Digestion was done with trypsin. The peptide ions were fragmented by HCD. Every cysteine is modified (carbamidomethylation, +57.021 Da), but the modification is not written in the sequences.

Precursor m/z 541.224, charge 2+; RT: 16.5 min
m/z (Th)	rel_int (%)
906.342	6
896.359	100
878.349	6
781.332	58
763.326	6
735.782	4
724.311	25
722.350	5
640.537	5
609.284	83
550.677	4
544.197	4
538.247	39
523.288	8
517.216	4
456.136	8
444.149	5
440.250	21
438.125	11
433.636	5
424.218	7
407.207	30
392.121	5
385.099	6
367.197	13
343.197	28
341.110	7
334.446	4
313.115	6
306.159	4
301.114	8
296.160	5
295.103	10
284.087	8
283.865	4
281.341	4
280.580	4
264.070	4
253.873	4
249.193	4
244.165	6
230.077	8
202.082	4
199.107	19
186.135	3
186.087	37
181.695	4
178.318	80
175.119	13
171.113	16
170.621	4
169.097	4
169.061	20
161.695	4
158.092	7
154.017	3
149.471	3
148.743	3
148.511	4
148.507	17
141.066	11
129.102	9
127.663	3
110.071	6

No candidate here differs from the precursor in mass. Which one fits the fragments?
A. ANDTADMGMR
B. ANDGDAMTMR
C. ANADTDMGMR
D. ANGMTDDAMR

Answer: B (ANDGDAMTMR). Looking at matched b and y ions, we get 6 for A, 11 for B, 4 for C and 4 for D.

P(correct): 99%
Peak annotations:
y8+ 896.359
y5+ 609.284
y7+ 781.332
y4+ 538.247
b2+ 186.087
y3+ 407.207
y6+ 724.311
b2-NH3+ 169.061
y1+ 175.119
b3+ 301.114
b5-NH3+ 456.136
b3-NH3+ 284.087
int ND 230.077
b4-NH3+ 341.110
a2+ 158.092
y7-H2O+ 763.326
y8-H2O+ 878.349
y2+ 306.159
b6+ 544.197
int ND-CO 202.082